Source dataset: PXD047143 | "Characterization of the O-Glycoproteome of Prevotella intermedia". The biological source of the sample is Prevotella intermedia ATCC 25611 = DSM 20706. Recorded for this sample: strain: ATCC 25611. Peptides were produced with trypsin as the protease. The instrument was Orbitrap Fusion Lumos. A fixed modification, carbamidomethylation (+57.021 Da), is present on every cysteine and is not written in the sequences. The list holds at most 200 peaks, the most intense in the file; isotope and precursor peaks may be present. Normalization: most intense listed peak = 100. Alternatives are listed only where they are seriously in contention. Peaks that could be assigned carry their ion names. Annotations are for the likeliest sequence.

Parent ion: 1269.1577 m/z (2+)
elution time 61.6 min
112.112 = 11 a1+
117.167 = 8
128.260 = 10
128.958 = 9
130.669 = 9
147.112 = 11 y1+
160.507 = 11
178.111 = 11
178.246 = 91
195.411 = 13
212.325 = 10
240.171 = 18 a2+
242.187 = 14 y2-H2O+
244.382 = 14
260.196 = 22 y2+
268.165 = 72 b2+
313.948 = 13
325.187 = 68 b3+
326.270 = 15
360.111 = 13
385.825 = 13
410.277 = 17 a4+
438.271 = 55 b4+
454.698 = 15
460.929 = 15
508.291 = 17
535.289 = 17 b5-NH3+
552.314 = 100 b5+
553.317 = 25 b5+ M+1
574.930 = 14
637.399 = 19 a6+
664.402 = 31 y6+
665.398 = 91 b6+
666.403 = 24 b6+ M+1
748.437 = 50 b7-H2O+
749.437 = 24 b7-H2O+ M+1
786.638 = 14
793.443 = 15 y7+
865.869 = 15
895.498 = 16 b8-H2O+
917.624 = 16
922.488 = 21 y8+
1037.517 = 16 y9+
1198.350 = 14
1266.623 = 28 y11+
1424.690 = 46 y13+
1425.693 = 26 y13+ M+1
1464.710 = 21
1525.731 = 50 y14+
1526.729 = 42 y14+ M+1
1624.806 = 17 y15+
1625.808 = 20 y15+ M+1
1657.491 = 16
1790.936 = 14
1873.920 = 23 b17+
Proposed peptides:
1) (+26)-IQGLNITFVTSAQTDEEGYALLK (very likely, 90%)
Error: -2.1 ppm
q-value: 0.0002